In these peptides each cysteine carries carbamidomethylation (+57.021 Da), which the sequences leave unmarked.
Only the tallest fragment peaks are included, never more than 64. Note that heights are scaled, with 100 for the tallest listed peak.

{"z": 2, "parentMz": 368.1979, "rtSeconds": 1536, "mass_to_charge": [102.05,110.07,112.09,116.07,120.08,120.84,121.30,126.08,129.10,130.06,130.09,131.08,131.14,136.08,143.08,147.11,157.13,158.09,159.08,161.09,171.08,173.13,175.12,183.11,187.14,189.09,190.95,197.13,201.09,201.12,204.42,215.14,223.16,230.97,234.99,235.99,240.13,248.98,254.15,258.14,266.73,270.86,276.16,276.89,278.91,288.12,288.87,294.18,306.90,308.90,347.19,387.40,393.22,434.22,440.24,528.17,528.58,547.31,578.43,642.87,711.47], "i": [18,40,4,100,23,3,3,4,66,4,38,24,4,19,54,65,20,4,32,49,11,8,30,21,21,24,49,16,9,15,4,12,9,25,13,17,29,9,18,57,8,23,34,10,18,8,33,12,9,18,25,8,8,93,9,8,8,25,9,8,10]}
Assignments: 434.22 = y4, 129.10 = y1-H2O, 147.11 = y1, 258.14 = y2-H2O, 161.09 = a2, 130.09 = y1-NH3, 276.16 = y2, 347.19 = y3, 547.31 = y5, 189.09 = b2, 102.05 = immonium E, 171.08 = b2-H2O, 288.12 = internal SAE
Peptide: STISAEK
Estimated probability: 99%
Mass error: +0.3 ppm; Matched intensity: 38%; Bond coverage: 5 of 6; Measured neutral mass: 734.381 Da; Residues whose order the peaks leave open: S1-T2

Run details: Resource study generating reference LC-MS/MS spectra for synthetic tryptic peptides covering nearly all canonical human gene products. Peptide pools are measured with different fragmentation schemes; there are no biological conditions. Sample conditions: run type: standard. Fragmentation type: HCD. No biological sample was used; the peptides were synthesised.